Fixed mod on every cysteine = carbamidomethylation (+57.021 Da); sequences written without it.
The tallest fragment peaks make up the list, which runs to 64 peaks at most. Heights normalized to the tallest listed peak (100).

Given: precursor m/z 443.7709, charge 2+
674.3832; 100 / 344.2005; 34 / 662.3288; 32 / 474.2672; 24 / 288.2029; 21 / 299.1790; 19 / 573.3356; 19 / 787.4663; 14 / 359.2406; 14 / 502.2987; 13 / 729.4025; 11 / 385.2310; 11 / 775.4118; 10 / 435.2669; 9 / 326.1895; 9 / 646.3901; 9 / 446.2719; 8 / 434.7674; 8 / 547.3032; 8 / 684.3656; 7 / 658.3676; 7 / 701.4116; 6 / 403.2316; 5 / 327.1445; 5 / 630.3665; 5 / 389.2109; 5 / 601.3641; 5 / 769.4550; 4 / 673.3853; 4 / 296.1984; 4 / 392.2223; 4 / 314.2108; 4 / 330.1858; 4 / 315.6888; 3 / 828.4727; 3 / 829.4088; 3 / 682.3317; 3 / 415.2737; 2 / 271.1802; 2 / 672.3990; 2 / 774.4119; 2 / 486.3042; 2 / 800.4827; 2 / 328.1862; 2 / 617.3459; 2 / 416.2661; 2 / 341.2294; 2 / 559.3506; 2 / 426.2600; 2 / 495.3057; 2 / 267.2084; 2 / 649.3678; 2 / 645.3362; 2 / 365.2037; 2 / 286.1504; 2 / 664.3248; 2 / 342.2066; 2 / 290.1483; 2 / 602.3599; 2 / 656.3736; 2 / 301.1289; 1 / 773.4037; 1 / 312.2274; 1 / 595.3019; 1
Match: VLTVDLAR
Confidence in the match: 98%
Other candidates: -
Formula: C39H71N11O12; Precursor error: -1.3 ppm; Share of listed intensity explained: 41%; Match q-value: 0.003; Protein: S1 RNA binding domain protein (MXAN_1391, Q1DCH5); Organism: Myxococcus xanthus
Identified fragments:
y3: 359.2406
y4: 474.2672
y5: 573.3356
y6: 674.3832
y7: 787.4663
b3: 314.2108
y6-H2O: 656.3736
y7-H2O: 769.4550
y7-H2O++: 385.2310
b3-H2O: 296.1984
precursor-H2O++: 434.7674
int. VDL: 328.1862
Probably mixed in: ALRPGYAVVDLR, 3+, precursor 443.93. Ions: y2 288.2029, b3 341.2294, y3 403.2316, b5 495.3057, y4 502.2987, y5 601.3641, b6 658.3676, b7 729.4025, b8 828.4727

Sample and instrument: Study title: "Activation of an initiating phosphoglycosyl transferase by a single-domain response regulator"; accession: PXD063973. The sample analysed here came from Myxococcus xanthus DK 1622. The sample was digested using trypsin. Spectra were acquired by HCD fragmentation; the instrument was Orbitrap Exploris 480.